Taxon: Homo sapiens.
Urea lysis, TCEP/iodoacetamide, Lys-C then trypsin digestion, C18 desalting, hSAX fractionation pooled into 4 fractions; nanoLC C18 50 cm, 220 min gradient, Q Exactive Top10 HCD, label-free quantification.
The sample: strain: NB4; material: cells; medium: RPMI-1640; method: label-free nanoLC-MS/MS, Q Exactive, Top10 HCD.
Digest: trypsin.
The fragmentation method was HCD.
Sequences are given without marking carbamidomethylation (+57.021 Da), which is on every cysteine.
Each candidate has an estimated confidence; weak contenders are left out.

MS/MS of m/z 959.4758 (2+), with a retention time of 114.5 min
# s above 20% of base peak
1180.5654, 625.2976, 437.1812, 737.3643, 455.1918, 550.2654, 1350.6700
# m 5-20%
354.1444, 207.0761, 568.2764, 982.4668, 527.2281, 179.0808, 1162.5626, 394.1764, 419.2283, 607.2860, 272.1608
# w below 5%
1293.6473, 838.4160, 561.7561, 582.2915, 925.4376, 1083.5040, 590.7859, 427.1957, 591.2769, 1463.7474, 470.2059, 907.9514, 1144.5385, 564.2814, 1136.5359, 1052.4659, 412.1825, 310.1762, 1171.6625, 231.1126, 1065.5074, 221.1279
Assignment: (carb)-YFTLGLPTGSTPLGCYK
Reliability: very high, 99%
Theoretical neutral mass: 1916.9342 Da
Error: +1.5 ppm
Matched intensity: 92%
Bonds covered: 14 of 16
Order not shown by the fragments: P12-L13, Y16-K17
Ions assigned: {"y11": 1180.57, "b5": 625.30, "b3-H2O": 437.18, "y6": 737.36, "b3": 455.19, "b4-H2O": 550.27, "y13": 1350.67, "b2": 354.14, "b1": 207.08, "b4": 568.28, "y9": 982.47, "y4": 527.23, "a1": 179.08, "y11-H2O": 1162.56, "int(FTLG)": 419.23, "b5-H2O": 607.29, "int(TLG)": 272.16, "y12": 1293.65, "y7": 838.42, "y8": 925.44, "y10": 1083.50, "y11 2+": 590.79, "a3": 427.20, "y14": 1463.75, "y3": 470.21, "y2": 310.18, "y10-H2O": 1065.51}